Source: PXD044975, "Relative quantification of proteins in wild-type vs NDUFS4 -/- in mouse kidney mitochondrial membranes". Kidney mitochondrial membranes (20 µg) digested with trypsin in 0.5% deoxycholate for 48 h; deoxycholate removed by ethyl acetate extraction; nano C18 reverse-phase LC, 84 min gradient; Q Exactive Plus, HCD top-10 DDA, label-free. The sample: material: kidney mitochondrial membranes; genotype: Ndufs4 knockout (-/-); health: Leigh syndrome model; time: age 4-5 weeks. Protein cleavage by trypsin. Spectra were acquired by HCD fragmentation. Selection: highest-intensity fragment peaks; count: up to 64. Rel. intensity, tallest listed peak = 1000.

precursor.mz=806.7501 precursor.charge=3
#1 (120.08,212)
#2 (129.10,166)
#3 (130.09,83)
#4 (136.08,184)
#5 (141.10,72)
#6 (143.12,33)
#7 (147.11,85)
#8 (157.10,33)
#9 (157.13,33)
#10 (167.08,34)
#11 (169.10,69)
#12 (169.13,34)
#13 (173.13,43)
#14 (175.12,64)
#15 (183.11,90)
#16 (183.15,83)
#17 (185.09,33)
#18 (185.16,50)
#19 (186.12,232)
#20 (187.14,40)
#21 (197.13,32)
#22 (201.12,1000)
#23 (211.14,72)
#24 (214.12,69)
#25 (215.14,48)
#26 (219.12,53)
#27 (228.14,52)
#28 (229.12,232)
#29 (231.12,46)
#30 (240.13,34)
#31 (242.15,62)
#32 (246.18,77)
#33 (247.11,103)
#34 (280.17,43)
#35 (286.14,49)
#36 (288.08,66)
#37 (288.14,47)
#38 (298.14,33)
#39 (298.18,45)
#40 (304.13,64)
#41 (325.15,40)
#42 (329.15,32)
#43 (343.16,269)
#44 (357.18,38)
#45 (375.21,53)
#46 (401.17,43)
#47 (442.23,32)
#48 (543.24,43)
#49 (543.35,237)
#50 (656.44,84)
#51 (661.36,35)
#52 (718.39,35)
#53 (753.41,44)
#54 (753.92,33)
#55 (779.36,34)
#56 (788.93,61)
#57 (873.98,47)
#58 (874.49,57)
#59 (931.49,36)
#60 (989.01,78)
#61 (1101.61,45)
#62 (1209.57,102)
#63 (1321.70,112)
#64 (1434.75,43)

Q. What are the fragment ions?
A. {"y1": 147.11, "y2": 246.18, "y5": 543.35, "y6": 656.44, "y10": 1101.61, "y12": 1321.70, "y12++": 661.36, "y14++": 753.41, "y15++": 788.93, "y17++": 873.98, "y18++": 931.49, "y19++": 989.01, "b2": 229.12, "b3": 343.16, "b4": 442.23, "y1-H2O": 129.10, "y1-NH3": 130.09, "y4-NH3++": 215.14, "b3-H2O": 325.15, "a2": 201.12, "PS-CO internal": 157.10, "PS-H2O internal": 167.08, "IP-CO internal": 183.15, "PS internal": 185.09, "NV-CO internal": 186.12, "IP internal": 211.14, "NV internal": 214.12, "LN internal": 228.14, "GLA internal": 242.15, "IPS-H2O internal": 280.17, "DGL internal": 286.14, "DDG internal": 288.08, "IPS internal": 298.18, "NVD internal": 329.15, "DGLA internal": 357.18, "DDGL internal": 401.17, "imm Y": 136.08, "y17++ iso1": 874.49}

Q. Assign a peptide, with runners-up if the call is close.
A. DLNVDDGLAALGYSKDDIPSLVK [0.99]